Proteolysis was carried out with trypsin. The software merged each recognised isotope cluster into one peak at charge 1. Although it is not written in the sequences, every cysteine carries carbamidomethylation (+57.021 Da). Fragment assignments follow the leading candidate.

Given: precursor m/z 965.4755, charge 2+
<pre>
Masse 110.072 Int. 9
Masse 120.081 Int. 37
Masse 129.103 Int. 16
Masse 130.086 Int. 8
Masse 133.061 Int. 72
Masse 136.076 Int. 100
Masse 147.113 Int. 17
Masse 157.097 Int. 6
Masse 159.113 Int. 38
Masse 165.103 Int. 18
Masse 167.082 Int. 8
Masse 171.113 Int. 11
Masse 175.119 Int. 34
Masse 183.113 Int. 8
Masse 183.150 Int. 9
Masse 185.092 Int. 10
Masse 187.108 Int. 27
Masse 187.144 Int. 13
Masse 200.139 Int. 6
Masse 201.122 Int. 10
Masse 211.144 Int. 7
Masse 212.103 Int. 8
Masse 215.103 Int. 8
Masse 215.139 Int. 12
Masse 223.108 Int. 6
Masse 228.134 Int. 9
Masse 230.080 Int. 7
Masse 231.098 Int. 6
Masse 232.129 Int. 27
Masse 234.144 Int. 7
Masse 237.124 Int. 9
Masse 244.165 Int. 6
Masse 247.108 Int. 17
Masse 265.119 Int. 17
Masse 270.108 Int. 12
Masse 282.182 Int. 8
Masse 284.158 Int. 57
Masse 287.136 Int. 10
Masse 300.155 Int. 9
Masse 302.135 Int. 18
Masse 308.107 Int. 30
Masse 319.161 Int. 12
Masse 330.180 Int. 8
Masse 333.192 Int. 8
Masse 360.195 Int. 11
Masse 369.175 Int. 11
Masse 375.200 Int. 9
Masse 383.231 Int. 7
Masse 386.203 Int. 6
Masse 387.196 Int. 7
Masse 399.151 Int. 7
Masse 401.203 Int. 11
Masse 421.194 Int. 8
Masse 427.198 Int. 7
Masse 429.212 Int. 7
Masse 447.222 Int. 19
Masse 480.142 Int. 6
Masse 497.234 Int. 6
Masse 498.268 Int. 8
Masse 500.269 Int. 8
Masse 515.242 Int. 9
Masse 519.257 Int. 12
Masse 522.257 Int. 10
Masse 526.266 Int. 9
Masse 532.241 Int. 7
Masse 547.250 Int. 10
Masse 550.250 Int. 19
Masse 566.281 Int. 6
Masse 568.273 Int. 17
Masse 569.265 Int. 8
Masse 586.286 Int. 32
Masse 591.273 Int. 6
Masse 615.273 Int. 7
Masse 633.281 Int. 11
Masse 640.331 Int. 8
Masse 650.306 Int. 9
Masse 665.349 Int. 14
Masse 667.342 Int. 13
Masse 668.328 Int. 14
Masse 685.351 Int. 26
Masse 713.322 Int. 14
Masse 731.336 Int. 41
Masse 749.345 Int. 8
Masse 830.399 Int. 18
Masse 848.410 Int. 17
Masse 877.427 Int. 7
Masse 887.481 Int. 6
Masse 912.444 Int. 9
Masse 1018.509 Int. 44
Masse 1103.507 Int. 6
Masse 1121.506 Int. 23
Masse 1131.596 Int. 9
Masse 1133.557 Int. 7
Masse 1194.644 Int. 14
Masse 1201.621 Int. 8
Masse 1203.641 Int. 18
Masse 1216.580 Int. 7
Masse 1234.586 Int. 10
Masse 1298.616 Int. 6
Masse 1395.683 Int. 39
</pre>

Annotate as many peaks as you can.
129.103: a2
133.061: y1
136.076: immonium Y
157.097: b2
215.103: y2-NH3
232.129: y2
287.136: int. GQT
300.155: int. EAV
302.135: y3-NH3
319.161: y3
369.175: b4-NH3
386.203: b4
401.203: int. TEAV
497.234: b5-H2O
515.242: b5
568.273: b6-H2O
586.286: b6
667.342: b7-H2O
668.328: b7-NH3
685.351: b7
830.399: b8-H2O
848.410: b8
1103.507: b11-H2O
1121.506: b11
1216.580: b12-H2O
1234.586: b12

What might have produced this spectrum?
VGQTEAVYSEGIYTLSVN
Conf.: 0.99
Alternative assignments: none

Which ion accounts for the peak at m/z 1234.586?
The peak at m/z 1234.586 is assigned to b12, which represents the first 12 residues (VGQTEAVYSEGI), charge 1+.

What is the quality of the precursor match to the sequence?
Referenced to the computed m/z of 965.4756, the error is -0.2 ppm.